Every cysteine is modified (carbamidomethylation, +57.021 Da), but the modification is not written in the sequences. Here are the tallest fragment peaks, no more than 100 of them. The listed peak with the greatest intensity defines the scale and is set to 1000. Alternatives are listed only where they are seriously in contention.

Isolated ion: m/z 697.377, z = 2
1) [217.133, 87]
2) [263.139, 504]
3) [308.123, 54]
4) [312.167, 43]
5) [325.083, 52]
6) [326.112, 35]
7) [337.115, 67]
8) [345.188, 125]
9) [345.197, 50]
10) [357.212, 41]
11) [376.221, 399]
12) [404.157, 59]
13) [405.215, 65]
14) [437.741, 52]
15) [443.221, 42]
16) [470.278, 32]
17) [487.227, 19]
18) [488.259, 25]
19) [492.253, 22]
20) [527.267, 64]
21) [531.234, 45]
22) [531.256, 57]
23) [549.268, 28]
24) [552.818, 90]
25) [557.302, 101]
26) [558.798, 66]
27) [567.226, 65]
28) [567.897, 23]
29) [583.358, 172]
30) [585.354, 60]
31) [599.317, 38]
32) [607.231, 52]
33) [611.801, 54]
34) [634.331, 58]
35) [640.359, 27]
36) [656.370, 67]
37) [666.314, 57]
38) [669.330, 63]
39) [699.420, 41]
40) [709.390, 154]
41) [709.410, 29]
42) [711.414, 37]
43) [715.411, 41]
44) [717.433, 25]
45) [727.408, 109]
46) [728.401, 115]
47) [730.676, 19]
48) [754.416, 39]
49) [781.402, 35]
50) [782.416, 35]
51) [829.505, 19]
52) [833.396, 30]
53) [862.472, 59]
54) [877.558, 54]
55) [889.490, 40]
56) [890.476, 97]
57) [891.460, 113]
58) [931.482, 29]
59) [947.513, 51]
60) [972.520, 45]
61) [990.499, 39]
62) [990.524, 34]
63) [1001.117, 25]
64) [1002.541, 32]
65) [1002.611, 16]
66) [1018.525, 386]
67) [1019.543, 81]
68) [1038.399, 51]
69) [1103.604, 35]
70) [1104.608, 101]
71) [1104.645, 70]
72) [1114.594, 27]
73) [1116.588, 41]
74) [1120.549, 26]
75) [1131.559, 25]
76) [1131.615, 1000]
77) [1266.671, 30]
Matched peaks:
y2	263.14
y3	376.22
b4	470.28
b5	583.36
b7	727.41
b8	890.48
b9	1018.53
b10	1131.62
y9-H2O	1019.54
b7-H2O	709.39
b10-NH3	1114.59
b10-H2O(2+)	557.30
a8	862.47
GSY internal	308.12
YQL internal	405.22
Match: RAELIGSYQLPF
Estimated probability: 99%
Other possibilities: none
PTMs: none; Chemical formula: C65H100N16O18; Monoisotopic mass: 1392.7402 Da; Intensity explained: 52%; Cleavages seen: 6 of 11; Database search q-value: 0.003; Measured neutral mass: 1392.739 Da

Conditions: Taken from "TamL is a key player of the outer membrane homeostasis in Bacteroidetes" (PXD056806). This sample is of Flavobacterium johnsoniae origin. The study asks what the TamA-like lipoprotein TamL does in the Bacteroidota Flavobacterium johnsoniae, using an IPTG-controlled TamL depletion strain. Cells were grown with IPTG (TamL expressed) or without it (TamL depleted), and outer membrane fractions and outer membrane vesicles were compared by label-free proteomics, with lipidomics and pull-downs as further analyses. Sample conditions: medium: CYE medium. Peptides were generated by digestion with trypsin. Instrument = timsTOF Pro.